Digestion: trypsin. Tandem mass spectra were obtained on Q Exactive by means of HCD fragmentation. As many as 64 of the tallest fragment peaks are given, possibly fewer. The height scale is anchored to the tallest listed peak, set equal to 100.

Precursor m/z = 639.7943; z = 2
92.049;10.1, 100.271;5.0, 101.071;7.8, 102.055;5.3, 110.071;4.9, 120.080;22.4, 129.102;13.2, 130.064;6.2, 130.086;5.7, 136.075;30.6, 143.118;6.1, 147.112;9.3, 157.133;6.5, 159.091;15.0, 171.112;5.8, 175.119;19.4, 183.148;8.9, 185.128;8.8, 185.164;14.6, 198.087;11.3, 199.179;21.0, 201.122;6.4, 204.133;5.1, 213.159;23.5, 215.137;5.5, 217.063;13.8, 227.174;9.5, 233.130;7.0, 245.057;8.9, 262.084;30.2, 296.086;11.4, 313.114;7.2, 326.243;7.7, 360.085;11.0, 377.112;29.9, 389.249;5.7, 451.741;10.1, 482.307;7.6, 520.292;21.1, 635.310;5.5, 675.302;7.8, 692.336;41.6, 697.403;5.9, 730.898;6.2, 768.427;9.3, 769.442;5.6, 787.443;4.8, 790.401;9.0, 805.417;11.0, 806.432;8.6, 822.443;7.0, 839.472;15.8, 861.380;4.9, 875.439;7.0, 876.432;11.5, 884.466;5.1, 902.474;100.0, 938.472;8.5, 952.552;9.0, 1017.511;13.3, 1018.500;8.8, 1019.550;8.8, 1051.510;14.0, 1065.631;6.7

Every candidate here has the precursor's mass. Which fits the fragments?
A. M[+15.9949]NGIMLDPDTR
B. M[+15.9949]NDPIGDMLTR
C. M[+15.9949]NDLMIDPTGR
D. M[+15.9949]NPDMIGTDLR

Selected: B, M[+15.9949]NDPIGDMLTR.

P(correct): 90%
Close rivals: M[+15.9949]NDPLGDMLTR (10%)
Ion assignments under the best match:
y8: 902.474
y6: 692.336
b2: 262.084
b3: 377.112
y4: 520.292
y1: 175.119
y9: 1017.511
b2-CH4SO: 198.087
b3-NH3: 360.085
y7: 805.417
y8^2: 451.741
b2-NH3: 245.057
y6-NH3: 675.302
b3-CH4SO: 313.114
internal-IG-CO: 143.118
internal-IG: 171.112
y3: 389.249
y5: 635.310
internal-LT: 215.137
y8-H2O: 884.466